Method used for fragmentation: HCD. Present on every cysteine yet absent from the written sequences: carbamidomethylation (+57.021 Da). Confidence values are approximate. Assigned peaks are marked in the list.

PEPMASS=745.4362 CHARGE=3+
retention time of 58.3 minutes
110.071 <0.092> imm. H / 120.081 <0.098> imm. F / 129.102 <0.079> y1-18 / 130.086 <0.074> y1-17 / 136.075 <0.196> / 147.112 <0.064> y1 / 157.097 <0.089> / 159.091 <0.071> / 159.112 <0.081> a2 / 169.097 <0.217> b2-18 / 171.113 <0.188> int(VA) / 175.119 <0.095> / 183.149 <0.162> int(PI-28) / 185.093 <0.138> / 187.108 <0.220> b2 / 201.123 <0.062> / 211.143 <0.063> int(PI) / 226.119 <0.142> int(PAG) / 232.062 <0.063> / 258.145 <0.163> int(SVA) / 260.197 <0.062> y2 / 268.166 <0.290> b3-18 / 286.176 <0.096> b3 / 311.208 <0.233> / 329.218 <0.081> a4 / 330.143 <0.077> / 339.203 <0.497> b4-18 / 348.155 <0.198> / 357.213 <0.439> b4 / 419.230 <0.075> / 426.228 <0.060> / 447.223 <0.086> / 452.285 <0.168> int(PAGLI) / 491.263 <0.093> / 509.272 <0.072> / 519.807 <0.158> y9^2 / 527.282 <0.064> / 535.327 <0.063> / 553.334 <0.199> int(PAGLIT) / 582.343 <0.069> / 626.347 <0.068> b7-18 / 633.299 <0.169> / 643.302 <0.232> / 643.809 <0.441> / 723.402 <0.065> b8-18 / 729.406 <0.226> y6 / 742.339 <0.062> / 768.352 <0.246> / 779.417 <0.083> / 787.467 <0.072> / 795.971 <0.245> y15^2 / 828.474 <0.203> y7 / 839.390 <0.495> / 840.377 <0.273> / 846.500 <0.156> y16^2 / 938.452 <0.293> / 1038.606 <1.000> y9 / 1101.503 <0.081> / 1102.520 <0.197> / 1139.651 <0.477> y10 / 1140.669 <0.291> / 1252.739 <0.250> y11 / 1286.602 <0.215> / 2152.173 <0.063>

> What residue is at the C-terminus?
Lysine, written K.

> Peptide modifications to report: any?
None.

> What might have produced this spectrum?
VSVAVSTPAGLITPIVFNAHIK
Match probability: 99%

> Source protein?
Dihydrolipoyllysine-residue acetyltransferase component of pyruvate dehydrogenase complex, mitochondrial (DLAT, P10515), residues 511 to 532.

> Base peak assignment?
At m/z 1038.606: y9, corresponding to the last 9 residues (PIVFNAHIK), charge 1+.

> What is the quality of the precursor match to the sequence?
The theoretical m/z is 745.4351, which gives an error of +1.5 ppm.